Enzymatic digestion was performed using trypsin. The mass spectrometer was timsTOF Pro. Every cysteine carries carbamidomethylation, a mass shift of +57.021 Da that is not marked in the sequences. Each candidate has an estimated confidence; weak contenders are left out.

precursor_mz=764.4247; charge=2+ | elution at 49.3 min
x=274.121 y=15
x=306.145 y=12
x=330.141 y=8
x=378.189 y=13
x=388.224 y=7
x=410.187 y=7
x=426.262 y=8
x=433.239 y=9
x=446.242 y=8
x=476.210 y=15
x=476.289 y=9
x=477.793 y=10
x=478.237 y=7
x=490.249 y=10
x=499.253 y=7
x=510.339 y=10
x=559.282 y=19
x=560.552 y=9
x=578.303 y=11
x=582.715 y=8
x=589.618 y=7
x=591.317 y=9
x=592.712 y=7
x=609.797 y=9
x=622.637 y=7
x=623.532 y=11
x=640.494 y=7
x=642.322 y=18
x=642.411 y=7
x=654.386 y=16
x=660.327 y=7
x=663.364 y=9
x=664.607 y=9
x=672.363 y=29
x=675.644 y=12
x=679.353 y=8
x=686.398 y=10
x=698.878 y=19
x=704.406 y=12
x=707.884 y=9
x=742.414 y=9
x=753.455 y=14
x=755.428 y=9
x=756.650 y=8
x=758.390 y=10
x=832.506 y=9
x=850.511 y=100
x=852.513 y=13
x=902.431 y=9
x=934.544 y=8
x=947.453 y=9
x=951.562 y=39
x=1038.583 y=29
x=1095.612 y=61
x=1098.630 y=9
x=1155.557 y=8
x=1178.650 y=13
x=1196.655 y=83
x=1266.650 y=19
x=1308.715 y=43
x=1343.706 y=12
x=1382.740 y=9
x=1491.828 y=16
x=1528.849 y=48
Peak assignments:
510.339	y4
654.386	y6
753.455	y7
850.511	y8
951.562	y9
476.289	y9^2
1038.583	y10
1095.612	y11
1196.655	y12
1343.706	y13
672.363	y13^2
707.884	y14^2
433.239	b4
1155.557	b12
578.303	b12^2
832.506	y8-H2O
934.544	y9-NH3
1178.650	y12-H2O
663.364	y13-H2O^2
698.878	y14-H2O^2
559.282	b6-H2O
660.327	b7-H2O
755.428	precursor-H2O^2
306.145	internal FTG
478.237	internal PVGSH
591.317	internal PVGSHI
Sequences that fit: {"IAFTGSTPVGSHILK": "99%"}
Mods: none; Formula: C70H114N18O20; Matched intensity: 55%; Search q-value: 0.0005